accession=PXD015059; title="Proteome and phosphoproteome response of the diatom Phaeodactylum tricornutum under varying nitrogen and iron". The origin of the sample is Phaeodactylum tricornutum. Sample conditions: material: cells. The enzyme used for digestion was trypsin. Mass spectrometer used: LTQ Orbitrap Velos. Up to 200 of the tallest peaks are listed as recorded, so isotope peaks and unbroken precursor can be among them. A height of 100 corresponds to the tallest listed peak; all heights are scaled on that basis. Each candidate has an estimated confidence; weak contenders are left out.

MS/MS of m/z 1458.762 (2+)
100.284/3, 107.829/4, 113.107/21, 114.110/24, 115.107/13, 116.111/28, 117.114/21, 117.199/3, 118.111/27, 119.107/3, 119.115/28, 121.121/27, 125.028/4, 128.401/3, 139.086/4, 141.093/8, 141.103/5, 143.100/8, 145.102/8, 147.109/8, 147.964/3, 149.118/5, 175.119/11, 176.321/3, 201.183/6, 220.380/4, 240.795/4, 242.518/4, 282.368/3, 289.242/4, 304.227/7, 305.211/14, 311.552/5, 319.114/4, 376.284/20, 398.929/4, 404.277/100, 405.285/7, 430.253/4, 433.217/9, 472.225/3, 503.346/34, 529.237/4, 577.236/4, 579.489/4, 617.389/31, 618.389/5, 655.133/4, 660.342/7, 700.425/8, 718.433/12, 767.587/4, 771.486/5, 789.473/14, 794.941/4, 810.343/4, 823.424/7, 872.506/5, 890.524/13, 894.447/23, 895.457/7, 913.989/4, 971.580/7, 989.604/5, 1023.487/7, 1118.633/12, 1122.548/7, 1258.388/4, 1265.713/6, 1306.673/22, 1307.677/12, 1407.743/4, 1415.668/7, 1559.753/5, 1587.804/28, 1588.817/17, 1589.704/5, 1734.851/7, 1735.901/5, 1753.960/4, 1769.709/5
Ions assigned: 175.119 -> y1 | 433.217 -> y4 | 660.342 -> y6 | 894.447 -> y8 | 1023.487 -> y9 | 1122.548 -> y10 | 1306.673 -> y12 | 1407.743 -> y13 | 404.277 -> b1 | 503.346 -> b2 | 617.389 -> b3 | 718.433 -> b4 | 789.473 -> b5 | 890.524 -> b6 | 989.604 -> b7 | 1118.633 -> b8 | 1265.713 -> b9 | 1587.804 -> y15-CH4SO | 700.425 -> b4-H2O | 872.506 -> b6-H2O | 971.580 -> b7-H2O | 376.284 -> a1 | 305.211 -> whole tag | 113.107 -> reporter | 114.110 -> reporter | 115.107 -> reporter | 116.111 -> reporter | 117.114 -> reporter | 118.111 -> reporter | 119.107 -> reporter | 119.115 -> reporter | 121.121 -> reporter | 618.389 -> b3 13C | 895.457 -> y8 13C | 1307.677 -> y12 13C | 1588.817 -> y15-CH4SO 13C
Matches:
* (itraq8)-VVNTATVEFPM(ox)TALVEAYQVGNSR | 0.99
PTMs: an iTRAQ 8-plex tag on the N-terminus and oxidation on M11 | Formula: C121[13C]7H206N33[15N]O41S | Theoretical neutral mass: 2915.5006 Da | Bond coverage: 17 of 23 | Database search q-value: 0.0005 | Protein: Uncharacterized protein (PTTT1_LOCUS37578, A0A8J9SBM9) | Position in protein: 221-244 | Neutral mass: 2915.509 Da